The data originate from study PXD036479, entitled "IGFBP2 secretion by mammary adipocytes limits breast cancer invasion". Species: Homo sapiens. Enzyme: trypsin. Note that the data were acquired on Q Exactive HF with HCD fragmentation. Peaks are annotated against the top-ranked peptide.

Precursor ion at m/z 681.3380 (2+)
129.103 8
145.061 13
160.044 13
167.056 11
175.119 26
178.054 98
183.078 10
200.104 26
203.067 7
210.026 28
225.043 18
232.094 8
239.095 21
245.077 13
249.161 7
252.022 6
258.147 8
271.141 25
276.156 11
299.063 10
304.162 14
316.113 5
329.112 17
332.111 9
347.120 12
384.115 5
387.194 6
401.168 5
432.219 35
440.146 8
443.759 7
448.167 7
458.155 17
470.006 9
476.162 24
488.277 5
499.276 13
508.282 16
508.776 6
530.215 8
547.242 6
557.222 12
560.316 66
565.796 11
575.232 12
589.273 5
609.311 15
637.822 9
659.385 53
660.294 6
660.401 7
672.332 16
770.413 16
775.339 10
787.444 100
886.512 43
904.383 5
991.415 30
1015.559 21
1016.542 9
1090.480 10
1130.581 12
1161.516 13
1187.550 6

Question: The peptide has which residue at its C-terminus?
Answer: Arginine, written R.

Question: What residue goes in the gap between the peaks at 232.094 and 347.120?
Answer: gap=115.026; residue=aspartate (D); residue mass=115.027

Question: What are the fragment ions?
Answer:
| m/z | ion |
|---|---|
| 175.119 | y1 +R |
| 304.162 | y2 +E |
| 432.219 | y3 +Q |
| 560.316 | y4 +K |
| 659.385 | y5 +V |
| 787.444 | y6 +Q |
| 886.512 | y7 +V |
| 443.759 | y7++ |
| 1015.559 | y8 +E |
| 508.282 | y8++ |
| 1130.581 | y9 +D |
| 565.796 | y9++ |
| 609.311 | y10++ +S |
| 637.822 | y11++ +G |
| 145.061 | b2 +SG |
| 232.094 | b3 +S |
| 347.120 | b4 +D |
| 476.162 | b5 +E |
| 575.232 | b6 +V |
| 1187.550 | b11 |
| 770.413 | y6-NH3 |
| 499.276 | y8-H2O++ |
| 329.112 | b4-H2O |
| 458.155 | b5-H2O |
| 557.222 | b6-H2O |
| 448.167 | a5 |
| 672.332 | precursor-H2O++ |
| 203.067 | int SD |
| 245.077 | int DE |
| 332.111 | int SDE |

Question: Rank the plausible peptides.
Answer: SGSDEVQVKQER
Estimated probability: 0.99
Runners-up: none close